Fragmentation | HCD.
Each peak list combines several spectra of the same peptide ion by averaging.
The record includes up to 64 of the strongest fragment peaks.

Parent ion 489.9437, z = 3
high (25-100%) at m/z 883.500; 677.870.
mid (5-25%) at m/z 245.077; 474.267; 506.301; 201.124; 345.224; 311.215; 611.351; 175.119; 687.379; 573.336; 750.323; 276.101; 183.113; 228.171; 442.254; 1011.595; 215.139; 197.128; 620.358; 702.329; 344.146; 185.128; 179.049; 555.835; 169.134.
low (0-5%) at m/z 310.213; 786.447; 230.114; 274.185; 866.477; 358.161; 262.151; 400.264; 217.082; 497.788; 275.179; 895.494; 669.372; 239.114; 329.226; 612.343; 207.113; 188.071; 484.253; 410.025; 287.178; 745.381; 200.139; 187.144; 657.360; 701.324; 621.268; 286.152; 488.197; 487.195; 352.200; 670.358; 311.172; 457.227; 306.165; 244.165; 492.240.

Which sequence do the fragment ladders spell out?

The uncharged mass of the precursor at m/z 489.9437 (3+) is 1466.809 Da.

The y series is read from the C-terminus and starts from water plus a proton (19.018):
y1 175.119: +156.101 = R
y2 274.185: +99.066 = V
y3 345.224: +71.039 = A
y4 474.267: +129.043 = E
y5 573.336: +99.069 = V
y6 687.379: +114.043 = N
y7 786.447: +99.068 = V
y8 883.500: +97.053 = P
y9 1011.595: +128.095 = K
Last y -> MH+ (whole peptide): 456.22 = a gap of unknown composition

For the b series, read from the N-terminus and start from a proton (1.007):
b? 358.161: +357.154 = a gap of unknown composition
b? 457.227: +99.066 = V
b? 895.494: +438.267 = a gap of unknown composition

Reading, N- to C-terminus: <gap 357.154>VKPVNVEAVR (unresolved stretches are given as masses).

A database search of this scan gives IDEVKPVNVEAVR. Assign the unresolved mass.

357.154 Da is IDE, whose residues add up to 357.154.
Whole peptide: calculated 1466.809 Da, measured 1466.809.

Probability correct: 99%
Fragment ions: y(8) = 883.500, y(12)++ = 677.870, int(DE) = 245.077, y(4) = 474.267, y(9)++ = 506.301, a(2) = 201.124, y(3) = 345.224, y(11)-H2O++ = 611.351, y(1) = 175.119, y(6) = 687.379, y(5) = 573.336, int(VK) = 228.171, y(8)++ = 442.254, y(9) = 1011.595, int(PV) = 197.128, y(11)++ = 620.358, int(DEV) = 344.146, y(10)++ = 555.835, int(PV-CO) = 169.134, y(7) = 786.447, y(2) = 274.185, y(8)-NH3 = 866.477, b(3) = 358.161, int(DE-CO) = 217.082, b(8) = 895.494, y(6)-H2O = 669.372, y(6)-NH3 = 670.358, int(PVN) = 311.172, b(4) = 457.227